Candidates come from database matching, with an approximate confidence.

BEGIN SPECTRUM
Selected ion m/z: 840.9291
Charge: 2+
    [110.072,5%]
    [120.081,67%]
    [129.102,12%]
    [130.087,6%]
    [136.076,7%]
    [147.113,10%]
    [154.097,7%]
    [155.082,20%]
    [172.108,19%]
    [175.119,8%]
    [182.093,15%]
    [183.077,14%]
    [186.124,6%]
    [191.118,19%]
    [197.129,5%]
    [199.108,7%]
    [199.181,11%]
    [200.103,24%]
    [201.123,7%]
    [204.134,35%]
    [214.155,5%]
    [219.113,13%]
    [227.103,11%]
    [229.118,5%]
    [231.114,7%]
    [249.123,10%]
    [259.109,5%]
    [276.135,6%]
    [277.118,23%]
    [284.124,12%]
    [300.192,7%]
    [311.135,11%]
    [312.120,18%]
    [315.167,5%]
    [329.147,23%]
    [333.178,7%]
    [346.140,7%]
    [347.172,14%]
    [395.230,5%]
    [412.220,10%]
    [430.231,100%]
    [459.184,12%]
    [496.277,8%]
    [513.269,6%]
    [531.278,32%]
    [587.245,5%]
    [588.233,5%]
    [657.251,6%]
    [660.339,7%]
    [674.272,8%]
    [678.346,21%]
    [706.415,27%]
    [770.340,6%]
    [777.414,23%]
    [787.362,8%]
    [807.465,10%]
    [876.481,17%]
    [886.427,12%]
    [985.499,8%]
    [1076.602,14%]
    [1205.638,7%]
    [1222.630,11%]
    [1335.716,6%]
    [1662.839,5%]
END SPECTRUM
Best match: QAEFESLVVFTPEGK
ID confidence: 0.99
Modifications: none; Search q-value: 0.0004; Order not shown by the fragments: Q1-A2, S6-L7
Peak identities: Imm-F (120.081), y1-H2O (129.102), y1-NH3 (130.087), y1 (147.113), a2 (172.108), b2-H2O (182.093), b2-NH3 (183.077), y2-H2O (186.124), int TP (199.108), b2 (200.103), int SL (201.123), y2 (204.134), int PE (227.103), int FT-H2O (231.114), int FT (249.123), int EF-H2O (259.109), int EF (277.118), int PEG (284.124), int SLV (300.192), b3-H2O (311.135), b3-NH3 (312.120), y3-H2O (315.167), b3 (329.147), y3 (333.178), y4-H2O (412.220), y4 (430.231), b4-NH3 (459.184), y5-H2O (513.269), y5 (531.278), b5-H2O (587.245), b5-NH3 (588.233), y6-H2O (660.339), b6-H2O (674.272), y6 (678.346), y7 (777.414), b7-H2O (787.362), y8 (876.481), b8-H2O (886.427), b9-H2O (985.499), y10 (1076.602), y11 (1205.638)

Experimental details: The study's record names Spodoptera frugiperda and Trichoplusia ni. The sample: strain: Sf21; material: cells; extract: tryptic peptides, high pH reversed-phase prefractionated; method: MaxQuant Andromeda peak list, HCD FTMS. Enzymatic digestion was performed using trypsin. Note that fragments of known charge are reported as if singly charged.